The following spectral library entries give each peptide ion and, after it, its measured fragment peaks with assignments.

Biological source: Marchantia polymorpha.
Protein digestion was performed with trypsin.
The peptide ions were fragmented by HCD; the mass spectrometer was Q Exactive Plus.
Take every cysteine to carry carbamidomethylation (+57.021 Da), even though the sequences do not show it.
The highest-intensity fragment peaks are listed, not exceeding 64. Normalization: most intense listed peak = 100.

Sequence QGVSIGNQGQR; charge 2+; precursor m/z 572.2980
(101.071, 10) (a1)
(128.082, 8)
(129.102, 11)
(130.086, 3)
(136.075, 3)
(140.081, 3)
(141.065, 3)
(147.113, 5)
(155.117, 10)
(158.092, 5) (a2)
(159.112, 3) (int VS-CO)
(168.076, 16) (b2-H2O)
(169.060, 6) (b2-NH3)
(173.128, 15) (int SI-CO)
(175.119, 15) (y1)
(183.113, 8) (int SI-H2O)
(186.087, 24) (b2)
(187.107, 3) (int VS)
(200.139, 32)
(201.123, 4) (int SI)
(214.119, 6)
(228.134, 6)
(239.149, 3)
(240.133, 11) (int SIG-H2O)
(257.160, 5) (a3)
(258.144, 4) (int SIG)
(260.196, 5)
(267.144, 9) (b3-H2O)
(268.128, 17) (b3-NH3)
(285.155, 25) (b3)
(286.154, 3) (y2-NH3)
(299.171, 3)
(303.177, 3) (y2)
(311.171, 6)
(313.186, 11)
(327.167, 6)
(336.165, 4)
(337.150, 16)
(354.176, 8) (b4-H2O)
(355.160, 16) (b4-NH3)
(360.198, 8) (y3)
(372.187, 3) (b4)
(386.706, 3) (y7++)
(422.240, 7)
(440.204, 4)
(450.235, 4)
(458.221, 3)
(467.260, 3) (b5-H2O)
(488.258, 5) (y4)
(554.282, 5)
(554.776, 6)
(563.291, 84) (precursor-H2O++)
(602.302, 10) (y5)
(642.294, 10) (y6-NH3)
(659.320, 100) (y6)
(715.349, 6)
(772.404, 24) (y7)
(814.415, 3)
(842.411, 3) (y8-NH3)
(859.436, 67) (y8)
(898.447, 5)
(915.460, 13)
(958.503, 15) (y9)
(1015.524, 10) (y10)
Chance of being right: 99%

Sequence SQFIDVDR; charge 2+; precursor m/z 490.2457
(105.066, 51)
(120.081, 23) (immonium F)
(129.102, 12)
(130.086, 7)
(136.076, 23)
(147.113, 17)
(155.081, 4)
(155.117, 6)
(164.034, 5)
(166.086, 57)
(169.133, 12)
(175.119, 34) (y1)
(180.102, 7)
(181.061, 21)
(183.112, 11)
(188.103, 4) (a2)
(197.128, 14)
(199.071, 11) (b2-NH3)
(200.140, 8)
(216.098, 73) (b2)
(219.075, 4)
(221.128, 8)
(230.084, 12)
(233.129, 8)
(233.164, 7)
(247.111, 15)
(258.145, 10)
(261.124, 9)
(273.118, 4) (y2-NH3)
(276.155, 12)
(283.145, 5)
(290.145, 3) (y2)
(318.143, 3)
(346.137, 4) (b3-NH3)
(360.194, 4)
(363.165, 11) (b3)
(370.209, 4)
(376.185, 4) (int FID)
(376.227, 6)
(387.185, 5)
(389.214, 26) (y3)
(391.159, 5)
(405.197, 4)
(408.225, 37)
(418.736, 4)
(437.724, 8) (y7-H2O++)
(457.763, 21)
(472.289, 6)
(504.240, 32) (y4)
(518.282, 7)
(555.324, 7)
(601.310, 4)
(617.324, 35) (y5)
(619.326, 27)
(654.394, 8)
(670.281, 5)
(677.819, 4)
(701.407, 4)
(718.397, 12)
(732.412, 36)
(764.392, 100) (y6)
(815.448, 11)
(875.425, 12) (y7-NH3)
(879.447, 10)
Chance of being right: 99%

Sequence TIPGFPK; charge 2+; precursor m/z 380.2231
(101.071, 8)
(101.107, 2) (immonium K)
(120.081, 4) (immonium F)
(127.086, 1) (int PG-CO)
(129.102, 8) (y1-H2O)
(130.086, 2) (y1-NH3)
(136.075, 1)
(142.122, 3)
(143.118, 4)
(147.112, 4) (y1)
(155.081, 9) (int PG)
(157.133, 1)
(169.133, 4)
(175.119, 1)
(187.108, 1)
(187.143, 100) (a2)
(215.138, 11) (b2)
(226.154, 6) (y2-H2O)
(233.131, 5)
(244.165, 41) (y2)
(244.190, 2)
(249.673, 2)
(273.156, 31) (y5++)
(302.149, 10) (int PGF)
(371.209, 2)
(391.234, 5) (y3)
(399.201, 3) (int PGFP)
(417.212, 2)
(448.254, 7) (y4)
(498.339, 6)
(527.294, 1)
(545.306, 47) (y5)
(545.392, 2)
(621.408, 1)
Chance of being right: 99%

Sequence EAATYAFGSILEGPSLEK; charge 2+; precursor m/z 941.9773
(120.081, 14) (immonium F)
(129.102, 9) (y1-H2O)
(130.086, 8) (y1-NH3)
(136.075, 17) (immonium Y)
(147.112, 16) (y1)
(173.092, 14) (a2)
(185.128, 10)
(185.164, 11)
(201.086, 19) (b2)
(213.159, 16)
(226.118, 12)
(237.122, 10) (int TY-CO)
(254.114, 8) (b3-H2O)
(258.145, 12) (y2-H2O)
(265.117, 11) (int TY)
(272.124, 30) (b3)
(276.155, 16) (y2)
(277.118, 17)
(315.165, 10)
(318.144, 11) (int ATY-H2O)
(336.155, 13) (int ATY)
(337.150, 26)
(343.160, 21)
(355.160, 36) (b4-H2O)
(357.176, 23)
(360.154, 12)
(364.149, 9)
(373.172, 15) (b4)
(378.164, 17)
(407.191, 8) (int AATY)
(428.253, 16)
(447.184, 11)
(456.245, 28)
(490.225, 9)
(500.213, 19)
(518.223, 31) (b5-H2O)
(536.237, 12) (b5)
(573.328, 23) (y5)
(589.258, 28) (b6-H2O)
(607.272, 14) (b6)
(630.345, 72) (y6)
(736.332, 11) (b7-H2O)
(741.376, 9) (y7-H2O)
(759.387, 36) (y7)
(783.424, 58)
(872.470, 48) (y8)
(894.459, 10)
(895.462, 10)
(985.553, 19) (y9)
(1013.562, 56)
(1072.587, 24) (y10)
(1082.478, 8)
(1126.643, 15)
(1129.608, 100) (y11)
(1152.627, 17)
(1242.509, 22)
(1253.677, 8)
(1276.675, 91) (y12)
(1287.695, 9)
(1313.548, 33)
(1347.713, 70) (y13)
(1426.636, 21)
(1510.772, 33) (y14)
(1611.829, 11) (y15)
Chance of being right: 99%